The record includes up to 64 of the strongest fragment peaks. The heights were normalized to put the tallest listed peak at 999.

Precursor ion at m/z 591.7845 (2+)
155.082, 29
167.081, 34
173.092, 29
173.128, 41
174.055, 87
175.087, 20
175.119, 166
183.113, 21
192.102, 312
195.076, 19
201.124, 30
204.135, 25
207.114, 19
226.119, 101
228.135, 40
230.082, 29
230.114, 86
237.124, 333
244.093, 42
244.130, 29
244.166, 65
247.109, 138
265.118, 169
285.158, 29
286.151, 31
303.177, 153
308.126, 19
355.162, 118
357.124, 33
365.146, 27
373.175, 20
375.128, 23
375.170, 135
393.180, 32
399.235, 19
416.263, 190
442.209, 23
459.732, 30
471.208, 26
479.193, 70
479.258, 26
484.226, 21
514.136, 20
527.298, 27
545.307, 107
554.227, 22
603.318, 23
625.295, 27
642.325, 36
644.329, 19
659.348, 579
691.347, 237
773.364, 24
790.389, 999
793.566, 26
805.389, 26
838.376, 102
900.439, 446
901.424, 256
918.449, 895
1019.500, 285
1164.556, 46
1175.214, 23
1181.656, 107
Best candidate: YTQMNELQR - 99%
PTMs: none
Chemical formula: C49H79N15O17S
Calculated monoisotopic mass: 1181.5499 Da
Error: +3.8 ppm
Matched intensity: 72%
Bond coverage: 8 of 8
Organism: Homo sapiens
Measured neutral mass: 1181.554 Da
Termini: one end was not made by the enzyme
What each peak is: 790.39: y6, 918.45: y7, 659.35: y5, 900.44: y7-H2O, 237.12: a2, 1019.50: y8, 901.42: y7-NH3, 416.26: y3, 265.12: b2, 175.12: y1, 303.18: y2, 247.11: b2-H2O, 375.17: b3-H2O, 545.31: y4, 230.11: int. TQ, 244.09: int. NE, 642.33: y5-NH3, 393.18: b3, 286.15: y2-NH3, 459.73: y7²⁺, 527.30: y4-H2O, 773.36: y6-NH3, 399.24: y3-NH3

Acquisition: The sample was sourced from Homo sapiens. Digestion enzyme: trypsin. Tandem mass spectra were obtained on Q Exactive. The peak lists were processed by MaxQuant, which moves fragments of known charge to their 1+ m/z.